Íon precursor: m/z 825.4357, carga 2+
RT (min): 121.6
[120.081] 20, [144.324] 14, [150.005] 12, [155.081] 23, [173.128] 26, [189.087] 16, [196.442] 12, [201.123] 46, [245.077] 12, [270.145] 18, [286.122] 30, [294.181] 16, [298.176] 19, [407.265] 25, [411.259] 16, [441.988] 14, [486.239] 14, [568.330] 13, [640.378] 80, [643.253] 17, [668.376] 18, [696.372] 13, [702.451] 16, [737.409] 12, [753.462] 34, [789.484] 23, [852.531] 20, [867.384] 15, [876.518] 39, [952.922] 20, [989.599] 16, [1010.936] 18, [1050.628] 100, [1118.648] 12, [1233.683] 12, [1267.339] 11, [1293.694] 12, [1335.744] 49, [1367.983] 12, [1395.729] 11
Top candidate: TSVEDELSSPVVLFK, very strong
Modified residues: none
Theoretical neutral mass: 1648.8560 Da
Precursor error: +0.5 ppm
Bond coverage: 9 of 14
Protein match: Pyridoxal-dependent decarboxylase domain-containing protein 1 (PDXDC1, A0A671V460)
Observed mass: 1648.857 Da
Order not shown by the fragments: T1-S2, V3-E4, P10-V12, F14-K15
Assignments: 876.518 [y8], 407.265 [y3], 789.484 [y7], 120.081 [imm(F)], 270.145 [b3-H2O], 643.253 [b6-H2O], 989.599 [y9], 189.087 [b2], 294.181 [y2], 702.451 [y6], 1233.683 [y11], 1118.648 [y10]
Likely interfering peptide: TVIPGMPTVIPPGLTR, charge 2, m/z 824.98; its peaks: 201.123 [b2], 411.259 [b4], 640.378 [y6], 696.372 [b7], 753.462 [y7], 852.531 [y8], 1050.628 [y10], 1335.744 [y13]

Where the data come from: The origin of the sample is Sparus aurata. Sample details: material: skin mucus; treatment: hypoxia. Proteins were subjected to digestion with trypsin. The data come from Q Exactive.